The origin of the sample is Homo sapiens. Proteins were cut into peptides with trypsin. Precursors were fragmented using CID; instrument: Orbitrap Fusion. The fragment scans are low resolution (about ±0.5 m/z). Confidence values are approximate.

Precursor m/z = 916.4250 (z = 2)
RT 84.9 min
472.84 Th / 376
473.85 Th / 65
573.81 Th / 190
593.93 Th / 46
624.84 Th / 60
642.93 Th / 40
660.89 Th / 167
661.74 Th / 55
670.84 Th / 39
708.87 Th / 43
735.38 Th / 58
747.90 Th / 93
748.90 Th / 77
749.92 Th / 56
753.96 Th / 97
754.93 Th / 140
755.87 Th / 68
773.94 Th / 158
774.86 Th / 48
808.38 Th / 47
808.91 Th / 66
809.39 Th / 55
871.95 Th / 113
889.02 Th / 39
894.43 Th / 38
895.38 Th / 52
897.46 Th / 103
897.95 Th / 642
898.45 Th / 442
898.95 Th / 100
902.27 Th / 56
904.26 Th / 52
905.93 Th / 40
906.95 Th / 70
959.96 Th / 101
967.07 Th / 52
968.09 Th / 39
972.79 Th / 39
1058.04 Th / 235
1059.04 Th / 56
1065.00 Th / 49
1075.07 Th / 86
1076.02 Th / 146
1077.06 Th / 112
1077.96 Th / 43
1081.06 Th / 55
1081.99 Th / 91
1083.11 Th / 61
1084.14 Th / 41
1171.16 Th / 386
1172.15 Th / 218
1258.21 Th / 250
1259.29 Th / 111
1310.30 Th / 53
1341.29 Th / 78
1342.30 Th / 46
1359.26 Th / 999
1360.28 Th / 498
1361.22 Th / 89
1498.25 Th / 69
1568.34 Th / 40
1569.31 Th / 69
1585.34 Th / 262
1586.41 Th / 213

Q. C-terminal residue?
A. M, methionine.

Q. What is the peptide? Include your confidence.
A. (tmt)-NDYSYWLSTPEPM
How sure: 0.95
Not ruled out: none close

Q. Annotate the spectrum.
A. y4 at 472.84; y5 at 573.81; y6 at 660.89; y7 at 773.94; y8 at 959.96; b4 at 708.87; b5 at 871.95; b6 at 1058.04; b7 at 1171.16; b8 at 1258.21; b9 at 1359.26; b11 at 1585.34; y6-H2O at 642.93; b9-H2O at 1341.29; b11-NH3 at 1568.34; a3 at 593.93; y4 M+1 at 473.85; y6 M+1 at 661.74; y7 M+1 at 774.86; b6 M+1 at 1059.04; b7 M+1 at 1172.15; b8 M+1 at 1259.29; b9 M+1 at 1360.28; b11 M+1 at 1586.41

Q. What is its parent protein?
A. Collagen alpha-1(IV) chain (COL4A1, P02462), residues 1517 to 1529; it is shared, with other genes numbering 1.

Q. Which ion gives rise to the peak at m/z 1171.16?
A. The peak at m/z 1171.16 is assigned to b7, which represents the first 7 residues (NDYSYWL), charge 1+.

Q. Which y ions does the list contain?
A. y4, y5, y6, y7 and y8.